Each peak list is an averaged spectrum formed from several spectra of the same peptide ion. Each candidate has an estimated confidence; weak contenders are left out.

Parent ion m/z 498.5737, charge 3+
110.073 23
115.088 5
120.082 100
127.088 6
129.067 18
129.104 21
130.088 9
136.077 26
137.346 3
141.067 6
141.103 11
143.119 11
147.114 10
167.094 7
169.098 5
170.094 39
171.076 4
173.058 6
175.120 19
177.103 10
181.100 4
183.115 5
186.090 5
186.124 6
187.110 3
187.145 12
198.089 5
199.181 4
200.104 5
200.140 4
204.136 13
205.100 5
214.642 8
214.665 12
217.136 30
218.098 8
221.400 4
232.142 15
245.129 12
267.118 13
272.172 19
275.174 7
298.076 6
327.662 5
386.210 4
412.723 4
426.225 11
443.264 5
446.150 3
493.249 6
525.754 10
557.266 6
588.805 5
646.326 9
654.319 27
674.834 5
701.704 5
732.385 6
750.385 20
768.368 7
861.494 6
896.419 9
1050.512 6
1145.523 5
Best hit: AGAPFGPGANPMH[Carbamidomethyl]GR [90%]; else AGAPFGPGANPM[Carbamidomethyl]HGR [5%]
The fragments leave the site open.
Modified residues: carbamidomethylation on H13; Elemental formula: C64H96N22O18S; Bond coverage: 10 of 14; Source protein: Formate acetyltransferase 1 (pflB, P09373); Residues: 626-640
Peak identities, assuming the first: 175.120 [y1], 232.142 [y2], 426.225 [y3], 557.266 [y4], 654.319 [y5], 327.662 [y5++], 768.368 [y6], 896.419 [y8], 1050.512 [y10], 525.754 [y10++], 129.067 [b2], 200.104 [b3], 205.100 [y3-NH3++], 110.073 [Imm-H], 120.082 [Imm-F]

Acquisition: Sampled organism(s): Escherichia coli. The data were collected using HCD fragmentation.